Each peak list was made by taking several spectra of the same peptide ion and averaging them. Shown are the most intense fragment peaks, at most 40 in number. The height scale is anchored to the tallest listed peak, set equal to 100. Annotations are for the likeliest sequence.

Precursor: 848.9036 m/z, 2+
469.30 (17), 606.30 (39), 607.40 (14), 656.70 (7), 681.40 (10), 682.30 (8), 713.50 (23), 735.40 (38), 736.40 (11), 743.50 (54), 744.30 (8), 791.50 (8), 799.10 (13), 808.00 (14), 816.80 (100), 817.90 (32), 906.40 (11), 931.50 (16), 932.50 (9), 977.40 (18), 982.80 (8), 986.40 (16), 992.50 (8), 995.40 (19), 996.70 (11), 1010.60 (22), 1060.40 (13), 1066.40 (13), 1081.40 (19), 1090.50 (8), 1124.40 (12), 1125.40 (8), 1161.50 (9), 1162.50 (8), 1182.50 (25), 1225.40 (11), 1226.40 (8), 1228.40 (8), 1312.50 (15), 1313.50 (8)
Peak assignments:
469.30,y3 +FFR
606.30,y4 +H
735.40,y5 +E
995.40,y7 +M[+15.9949]I
1124.40,y8 +E
1225.40,y9 +T
1312.50,y10 +S
656.70,y10++
713.50,y11++ +L
1228.40,b11
977.40,y7-H2O
607.40,y4 isotope
736.40,y5 isotope
1125.40,y8 isotope
1226.40,y9 isotope
1313.50,y10 isotope
Call: VGDLSTEM[+15.9949]IEHFFR (confidence 99%)
Modifications: oxidation on M8 | Chemical formula: C75H113N19O24S | Matched intensity: 37% | Protein match: Histidine biosynthesis bifunctional protein HisB (hisB, P06987) | Organism: Escherichia coli | Residues the ladder does not order: V1-D3, M8-I9, F12-R14

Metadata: Origin (species): Escherichia coli. Fragmentation was carried out by CID. Fragment m/z values are accurate only to about 0.5.